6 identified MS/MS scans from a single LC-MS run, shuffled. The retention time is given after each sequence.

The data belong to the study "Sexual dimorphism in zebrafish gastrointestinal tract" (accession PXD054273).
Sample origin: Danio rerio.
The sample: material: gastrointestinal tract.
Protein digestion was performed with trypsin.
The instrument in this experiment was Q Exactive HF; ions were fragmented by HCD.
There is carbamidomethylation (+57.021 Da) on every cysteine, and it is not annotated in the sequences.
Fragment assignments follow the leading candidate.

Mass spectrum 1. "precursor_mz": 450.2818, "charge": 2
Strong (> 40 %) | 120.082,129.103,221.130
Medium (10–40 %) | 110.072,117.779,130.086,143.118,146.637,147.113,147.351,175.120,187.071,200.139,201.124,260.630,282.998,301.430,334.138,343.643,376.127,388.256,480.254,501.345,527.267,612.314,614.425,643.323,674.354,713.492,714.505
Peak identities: 129.103: y1-H2O; 130.086: y1-NH3; 147.113: y1; 187.071: b2; 388.256: y4; 501.345: y5; 614.425: y6; 713.492: y7
First choice: ADVLLGALK
Estimated confidence: secure, 99%
Alternatives: none
RT (min): 48.5

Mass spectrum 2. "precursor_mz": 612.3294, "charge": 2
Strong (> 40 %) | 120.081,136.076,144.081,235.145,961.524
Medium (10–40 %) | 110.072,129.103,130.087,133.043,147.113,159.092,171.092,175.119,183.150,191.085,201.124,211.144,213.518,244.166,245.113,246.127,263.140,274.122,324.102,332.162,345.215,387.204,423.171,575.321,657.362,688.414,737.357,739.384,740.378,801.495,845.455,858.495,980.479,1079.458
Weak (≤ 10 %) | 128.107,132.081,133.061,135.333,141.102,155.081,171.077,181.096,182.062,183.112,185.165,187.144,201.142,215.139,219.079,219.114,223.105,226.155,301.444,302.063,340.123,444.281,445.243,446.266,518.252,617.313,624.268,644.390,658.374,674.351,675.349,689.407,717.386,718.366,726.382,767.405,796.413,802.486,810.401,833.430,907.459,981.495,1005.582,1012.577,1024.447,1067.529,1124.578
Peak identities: 129.103: y1-H2O; 130.087: y1-NH3; 133.043: immonium C(cam); 136.076: immonium Y; 147.113: y1; 226.155: y2-H2O; 235.145: a2; 244.166: y2; 263.140: b2; 332.162: MVT internal; 345.215: y3; 387.204: CLI internal; 423.171: b3; 444.281: y4; 518.252: b4-H2O; 575.321: y5; 688.414: y6; 801.495: y7; 961.524: y8; 1124.578: y9
First choice: VYCLIMVTPK
Estimated confidence: secure, 99%
Alternatives: none
RT (min): 57.3

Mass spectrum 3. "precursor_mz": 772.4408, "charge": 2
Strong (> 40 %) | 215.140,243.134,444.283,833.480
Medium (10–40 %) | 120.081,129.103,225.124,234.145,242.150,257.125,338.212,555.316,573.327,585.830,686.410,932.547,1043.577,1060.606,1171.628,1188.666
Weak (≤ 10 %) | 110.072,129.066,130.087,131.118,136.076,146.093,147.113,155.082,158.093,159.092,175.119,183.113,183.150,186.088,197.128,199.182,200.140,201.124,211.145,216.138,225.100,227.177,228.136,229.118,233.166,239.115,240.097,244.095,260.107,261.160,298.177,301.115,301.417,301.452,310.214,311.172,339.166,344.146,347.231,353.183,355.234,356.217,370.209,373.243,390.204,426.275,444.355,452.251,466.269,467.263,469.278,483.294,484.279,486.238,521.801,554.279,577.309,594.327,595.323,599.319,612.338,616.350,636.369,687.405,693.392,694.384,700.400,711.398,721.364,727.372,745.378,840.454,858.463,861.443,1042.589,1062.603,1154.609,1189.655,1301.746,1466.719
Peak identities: 120.081: immonium F; 129.103: y1-H2O; 130.087: y1-NH3; 147.113: y1; 183.113: LS-H2O internal; 183.150: PL-CO internal; 199.182: LL-CO internal; 200.140: QV-CO internal; 201.124: LS internal; 211.145: PL internal; 215.140: a2; 225.124: b2-H2O; 227.177: LL internal; 228.136: QV internal; 233.166: FL-CO internal; 234.145: y2; 242.150: LQ internal; 243.134: b2; 257.125: QQ internal; 261.160: FL internal; 298.177: PLS internal; 338.212: b3-H2O; 347.231: y3; 355.234: LLQ internal; 356.217: b3; 370.209: LQQ internal; 390.204: FLE internal; 426.275: y4-H2O; 444.283: y4; 466.269: b4-H2O; 469.278: LQQV internal; 483.294: LLQQ internal; 484.279: b4; 521.801: y9-H2O^2; 555.316: y5-H2O; 573.327: y5; 585.830: y10-H2O^2; 594.327: b5-H2O; 612.338: b5; 686.410: y6; 693.392: b6-H2O; 694.384: b6-NH3; 711.398: b6; 833.480: y7; 932.547: y8; 1042.589: y9-H2O; 1043.577: y9-NH3; 1060.606: y9; 1171.628: y10-NH3; 1188.666: y10; 1301.746: y11
First choice: ELLQQVFLEPLSK
Estimated confidence: secure, 99%
Alternatives: none
RT (min): 72.4

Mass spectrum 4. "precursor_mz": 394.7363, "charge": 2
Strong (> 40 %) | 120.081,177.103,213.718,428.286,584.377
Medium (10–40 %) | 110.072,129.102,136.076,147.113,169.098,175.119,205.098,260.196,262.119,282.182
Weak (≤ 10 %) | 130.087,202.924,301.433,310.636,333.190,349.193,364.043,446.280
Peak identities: 120.081: immonium F; 129.102: y1-H2O; 130.087: y1-NH3; 147.113: y1; 169.098: PA internal; 177.103: a2; 205.098: b2; 260.196: y2; 262.119: b3; 282.182: PAL internal; 428.286: y4; 584.377: y6
First choice: GFGVPALK
Estimated confidence: secure, 98%
Alternatives: none
RT (min): 39.9

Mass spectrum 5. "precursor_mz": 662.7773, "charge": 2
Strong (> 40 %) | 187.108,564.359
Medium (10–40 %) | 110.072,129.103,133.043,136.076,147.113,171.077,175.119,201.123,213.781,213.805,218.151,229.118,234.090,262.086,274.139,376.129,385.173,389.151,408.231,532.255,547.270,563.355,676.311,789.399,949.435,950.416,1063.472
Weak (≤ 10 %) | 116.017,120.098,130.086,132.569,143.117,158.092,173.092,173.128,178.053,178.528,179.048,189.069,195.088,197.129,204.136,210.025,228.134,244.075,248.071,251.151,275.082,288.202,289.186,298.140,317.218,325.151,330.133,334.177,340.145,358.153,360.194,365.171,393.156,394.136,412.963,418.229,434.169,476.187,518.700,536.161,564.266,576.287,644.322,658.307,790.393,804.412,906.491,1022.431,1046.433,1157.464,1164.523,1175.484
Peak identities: 129.103: y1-H2O; 130.086: y1-NH3; 133.043: a1; 147.113: y1; 201.123: y2-NH3; 218.151: y2; 234.090: a2; 244.075: b2-H2O; 262.086: b2; 274.139: y5^2; 289.186: y3; 376.129: b3; 418.229: y4; 536.161: b4; 547.270: y5; 658.307: y6-H2O; 676.311: y6; 789.399: y7; 949.435: y8; 1046.433: y9-NH3; 1063.472: y9; 1164.523: y10
First choice: CTNCIEEEAAK
Estimated confidence: secure, 99%
Alternatives: none
RT (min): 13.2

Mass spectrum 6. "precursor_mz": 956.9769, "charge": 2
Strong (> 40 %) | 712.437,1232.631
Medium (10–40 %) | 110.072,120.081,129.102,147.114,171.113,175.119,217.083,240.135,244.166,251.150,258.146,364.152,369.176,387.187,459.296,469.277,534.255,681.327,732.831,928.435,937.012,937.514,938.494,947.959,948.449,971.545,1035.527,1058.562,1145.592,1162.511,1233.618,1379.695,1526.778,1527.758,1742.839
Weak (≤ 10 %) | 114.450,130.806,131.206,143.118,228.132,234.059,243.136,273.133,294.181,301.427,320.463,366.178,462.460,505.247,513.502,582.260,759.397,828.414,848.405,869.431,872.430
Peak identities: 120.081: immonium F; 129.102: y1-H2O; 143.118: a2; 147.114: y1; 171.113: b2; 217.083: SE internal; 240.135: b3-H2O; 244.166: y2; 258.146: b3; 364.152: SEF internal; 369.176: b4-H2O; 387.187: b4; 459.296: y4; 469.277: PGVSK internal; 534.255: b5; 681.327: b6; 712.437: y7; 828.414: y15^2; 947.959: parent-H2O^2; 948.449: parent-NH3^2; 971.545: y9; 1058.562: y10; 1145.592: y11; 1232.631: y12; 1379.695: y13; 1526.778: y14; 1742.839: y16
First choice: AVSEFFSSSCVPGVSKPK
Estimated confidence: secure, 99%
Alternatives: none
RT (min): 51.4